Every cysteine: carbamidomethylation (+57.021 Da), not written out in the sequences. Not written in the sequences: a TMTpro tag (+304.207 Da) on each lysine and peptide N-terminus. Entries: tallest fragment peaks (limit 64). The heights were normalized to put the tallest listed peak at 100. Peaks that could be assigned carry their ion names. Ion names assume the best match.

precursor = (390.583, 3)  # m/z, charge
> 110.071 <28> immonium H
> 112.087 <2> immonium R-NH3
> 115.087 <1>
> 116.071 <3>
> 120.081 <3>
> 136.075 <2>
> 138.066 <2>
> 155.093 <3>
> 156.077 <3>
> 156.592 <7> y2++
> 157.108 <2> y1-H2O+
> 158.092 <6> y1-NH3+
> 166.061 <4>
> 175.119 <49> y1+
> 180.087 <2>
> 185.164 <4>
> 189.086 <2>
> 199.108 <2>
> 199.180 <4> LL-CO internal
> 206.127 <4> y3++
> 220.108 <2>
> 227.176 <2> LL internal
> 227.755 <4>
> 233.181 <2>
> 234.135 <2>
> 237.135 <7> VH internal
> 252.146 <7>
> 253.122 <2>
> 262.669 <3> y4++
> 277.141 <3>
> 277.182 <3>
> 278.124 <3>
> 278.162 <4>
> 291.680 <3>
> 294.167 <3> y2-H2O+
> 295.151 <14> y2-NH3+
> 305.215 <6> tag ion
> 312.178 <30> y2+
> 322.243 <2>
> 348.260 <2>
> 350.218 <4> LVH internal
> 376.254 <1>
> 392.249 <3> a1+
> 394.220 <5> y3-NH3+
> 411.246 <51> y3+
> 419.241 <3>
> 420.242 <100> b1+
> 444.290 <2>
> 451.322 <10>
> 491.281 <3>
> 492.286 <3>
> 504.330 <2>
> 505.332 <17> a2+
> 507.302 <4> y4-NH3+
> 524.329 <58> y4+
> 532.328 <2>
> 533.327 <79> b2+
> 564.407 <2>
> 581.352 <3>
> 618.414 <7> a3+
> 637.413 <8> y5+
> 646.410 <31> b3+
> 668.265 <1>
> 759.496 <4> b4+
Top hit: DLLLVHR
Reliability: tentative
Close rivals: DILLVHR - tentative

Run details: Sample origin: Homo sapiens. Cell lysis in 8 M urea/EPPS, reduction (TCEP), alkylation (iodoacetamide), chloroform-methanol precipitation, Lys-C/trypsin digestion, TMTpro/TMTproD labelling with bridge channel, pooling, Sep-Pak desalting; Orbitrap Exploris 480 / Eclipse LC-MS/MS. The sample: material: cells. Enzymatic digestion was performed using trypsin. These are HCD spectra.